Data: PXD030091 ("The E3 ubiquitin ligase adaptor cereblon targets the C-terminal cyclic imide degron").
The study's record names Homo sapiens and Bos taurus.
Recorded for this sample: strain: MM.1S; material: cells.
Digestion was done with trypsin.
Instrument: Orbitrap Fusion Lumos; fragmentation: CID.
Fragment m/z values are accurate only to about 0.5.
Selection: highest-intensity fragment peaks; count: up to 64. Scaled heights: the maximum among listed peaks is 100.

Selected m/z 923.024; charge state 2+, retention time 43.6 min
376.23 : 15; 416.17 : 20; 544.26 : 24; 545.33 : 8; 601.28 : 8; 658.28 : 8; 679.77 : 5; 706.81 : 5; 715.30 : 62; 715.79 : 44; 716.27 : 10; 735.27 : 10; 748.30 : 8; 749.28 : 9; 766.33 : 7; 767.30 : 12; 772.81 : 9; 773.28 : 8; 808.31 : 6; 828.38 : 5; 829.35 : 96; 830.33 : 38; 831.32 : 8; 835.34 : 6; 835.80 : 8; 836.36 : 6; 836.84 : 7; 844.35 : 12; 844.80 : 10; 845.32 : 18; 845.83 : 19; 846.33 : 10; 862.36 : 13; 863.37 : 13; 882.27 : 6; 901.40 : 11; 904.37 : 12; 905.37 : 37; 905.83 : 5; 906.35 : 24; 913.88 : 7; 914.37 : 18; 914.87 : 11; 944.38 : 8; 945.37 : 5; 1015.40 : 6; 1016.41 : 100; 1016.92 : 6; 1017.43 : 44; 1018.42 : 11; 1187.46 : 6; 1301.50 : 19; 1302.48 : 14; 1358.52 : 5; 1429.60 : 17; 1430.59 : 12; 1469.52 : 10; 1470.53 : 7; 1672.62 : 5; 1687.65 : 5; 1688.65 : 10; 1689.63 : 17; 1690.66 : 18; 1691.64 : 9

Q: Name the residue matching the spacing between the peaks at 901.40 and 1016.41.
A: With a residue mass of 115.03, aspartate (D) matches the gap of 115.01.

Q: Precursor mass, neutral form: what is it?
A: Mass (neutral) 1844.033 Da, computed as (m/z − 1.00728) × 2.

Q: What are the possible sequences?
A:
- (+229.16)-ADAGK(+229.16)DGNNPAK(+229.16) [confident, 99%]

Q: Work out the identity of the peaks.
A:
ion	m/z
y1	376.23
b2	416.17
y3 or b4	544.26
y4	658.28
y9++	679.77
y10++	715.30
b11++	735.27
y11++	772.81
y6	829.35
y6 iso1	830.33
b5	901.40
prec-H2O++	913.88
prec-NH3++	914.87
y7	944.38
y7 iso1	945.37
b6	1016.41
b8	1187.46
b9 or y8	1301.50
y9	1358.52
y10	1429.60
y10 iso1	1430.59
b11	1469.52
b11 iso1	1470.53

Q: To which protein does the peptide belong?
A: High mobility group nucleosome-binding domain-containing protein 4 (HMGN4, O00479, Homo sapiens), residues 60 to 71.

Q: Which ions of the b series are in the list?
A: b2, b5, b6, b8 and b11.

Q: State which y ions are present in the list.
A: y1, y4, y6, y7, y9, y10 and y11.

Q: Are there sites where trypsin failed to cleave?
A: Total missed: 1 (after K5).